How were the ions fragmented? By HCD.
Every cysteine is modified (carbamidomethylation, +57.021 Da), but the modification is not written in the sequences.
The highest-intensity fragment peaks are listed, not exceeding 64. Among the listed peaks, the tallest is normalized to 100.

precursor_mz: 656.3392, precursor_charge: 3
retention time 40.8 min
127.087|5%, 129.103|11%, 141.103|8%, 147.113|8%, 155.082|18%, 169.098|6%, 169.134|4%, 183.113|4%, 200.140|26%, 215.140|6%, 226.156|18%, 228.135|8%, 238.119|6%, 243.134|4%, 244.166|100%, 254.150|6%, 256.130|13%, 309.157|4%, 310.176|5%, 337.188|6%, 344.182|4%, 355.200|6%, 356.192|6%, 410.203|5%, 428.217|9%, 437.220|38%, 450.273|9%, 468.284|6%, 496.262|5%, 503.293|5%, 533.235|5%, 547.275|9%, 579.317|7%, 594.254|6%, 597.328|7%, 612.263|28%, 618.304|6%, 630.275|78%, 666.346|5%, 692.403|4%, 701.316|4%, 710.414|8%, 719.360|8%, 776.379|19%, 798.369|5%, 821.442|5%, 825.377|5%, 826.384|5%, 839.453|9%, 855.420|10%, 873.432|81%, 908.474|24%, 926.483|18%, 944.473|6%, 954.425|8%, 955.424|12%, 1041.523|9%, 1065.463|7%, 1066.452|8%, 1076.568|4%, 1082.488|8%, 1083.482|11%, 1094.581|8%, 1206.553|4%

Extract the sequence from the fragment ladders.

From precursor m/z 656.3392 and charge 3+, the neutral mass comes to 1965.996 Da.

y ions: C-terminus first, starting mass water plus a proton (19.018):
y1 147.113: +128.095 = K
y2 244.166: +97.053 = P
y ion 547.275: +303.109 = an unassigned stretch
y ion 618.304: +71.029 = A
y ion 719.360: +101.056 = T
y ion 776.379: +57.019 = G
y ion 873.432: +97.053 = P
y ion 944.473: +71.041 = A
y ion 1041.523: +97.050 = P
The gap from the last y ion to the whole peptide (MH+) is 925.48, which corresponds to an unassigned stretch

In the b series, reading runs from the N-terminus and begins at a proton (1.007):
b2 155.082: +154.075 = tentatively G + P, order unknown
b3 254.150: +99.068 = V
b4 355.200: +101.050 = T
b5 468.284: +113.084 = L/I
b6 597.328: +129.044 = E
b7 710.414: +113.086 = L/I
b8 839.453: +129.039 = E
b9 926.483: +87.030 = S
b11 1094.581: +168.098 = tentatively A + P, order unknown

From these steps alone: [154.075 Da]VTLELESPAPGTA[303.109 Da]PK. L stands for leucine or isoleucine, which have the same mass.

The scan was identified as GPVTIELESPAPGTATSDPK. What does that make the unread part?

GP accounts for the 154.075 gap (calc. 154.074).
TSD accounts for the 303.109 gap (calc. 303.107).
The whole peptide comes to 1965.990 Da, against 1965.996 measured.

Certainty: 99%
Labelled peaks:
a2: 127.087
y1-H2O: 129.103
PA-CO internal: 141.103
y1: 147.113
b2: 155.082
PA internal: 169.098
TI internal: 215.140
a3: 226.156
SPA-H2O internal: 238.119
IE internal: 243.134
y2: 244.166
b3: 254.150
SPA internal: 256.130
b4-H2O: 337.188
TIE internal: 344.182
b4: 355.200
y4-H2O: 428.217
y9++: 437.220
b5-H2O: 450.273
b5: 468.284
y5: 547.275
b6-H2O: 579.317
b6: 597.328
y6: 618.304
b7-H2O: 692.403
b7: 710.414
y7: 719.360
y8: 776.379
b8-H2O: 821.442
b8: 839.453
y9-H2O: 855.420
y9: 873.432
b9-H2O: 908.474
b9: 926.483
y10: 944.473
y11: 1041.523
b11-H2O: 1076.568
b11: 1094.581